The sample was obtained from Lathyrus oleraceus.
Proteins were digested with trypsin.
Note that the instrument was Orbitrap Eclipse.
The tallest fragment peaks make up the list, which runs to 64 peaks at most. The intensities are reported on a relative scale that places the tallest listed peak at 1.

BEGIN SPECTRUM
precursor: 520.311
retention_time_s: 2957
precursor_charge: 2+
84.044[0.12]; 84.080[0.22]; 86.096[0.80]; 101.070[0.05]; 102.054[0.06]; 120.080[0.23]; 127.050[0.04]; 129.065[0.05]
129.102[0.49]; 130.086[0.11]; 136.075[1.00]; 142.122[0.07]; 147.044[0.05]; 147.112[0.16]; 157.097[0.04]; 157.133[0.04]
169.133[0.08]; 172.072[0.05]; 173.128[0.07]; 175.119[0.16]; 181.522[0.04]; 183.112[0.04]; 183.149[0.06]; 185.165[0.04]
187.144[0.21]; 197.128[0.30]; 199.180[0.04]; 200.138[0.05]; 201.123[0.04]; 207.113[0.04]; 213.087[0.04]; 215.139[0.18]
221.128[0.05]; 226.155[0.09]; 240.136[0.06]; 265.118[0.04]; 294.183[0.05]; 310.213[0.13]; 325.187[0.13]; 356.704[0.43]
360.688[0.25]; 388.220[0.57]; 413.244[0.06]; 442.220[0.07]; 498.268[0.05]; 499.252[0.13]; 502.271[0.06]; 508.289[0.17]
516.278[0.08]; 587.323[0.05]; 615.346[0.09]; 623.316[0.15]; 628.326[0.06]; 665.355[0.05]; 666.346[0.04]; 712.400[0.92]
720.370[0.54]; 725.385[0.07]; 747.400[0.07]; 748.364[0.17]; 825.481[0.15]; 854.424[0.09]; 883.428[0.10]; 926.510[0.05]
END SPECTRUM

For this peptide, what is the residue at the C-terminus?
Lysine (K)

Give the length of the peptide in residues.
Length: 10 residues.

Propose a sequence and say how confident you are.
LTLPVQPGSK [confident]

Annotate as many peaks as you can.
| m/z | ion |
|---|---|
| 84.044 | imm(Q-NH3) |
| 84.080 | imm(K-NH3) |
| 86.096 | imm(L/I) |
| 101.070 | imm(Q) |
| 129.102 | y1-H2O |
| 130.086 | y1-NH3 |
| 147.112 | y1 |
| 187.144 | a2 |
| 197.128 | b2-H2O |
| 215.139 | b2 |
| 310.213 | b3-H2O |
| 325.187 | internal PVQ |
| 356.704 | y7^2 |
| 388.220 | y4 |
| 413.244 | y8^2 |
| 498.268 | y5-H2O |
| 499.252 | y5-NH3 |
| 516.278 | y5 |
| 615.346 | y6 |
| 712.400 | y7 |
| 825.481 | y8 |
Probably co-isolated: GVYPDGLYR, 2+, precursor 520.26. Ions: b2 157.097, y1 175.119, y4 508.289, y5 623.316, y6 720.370, y7 883.428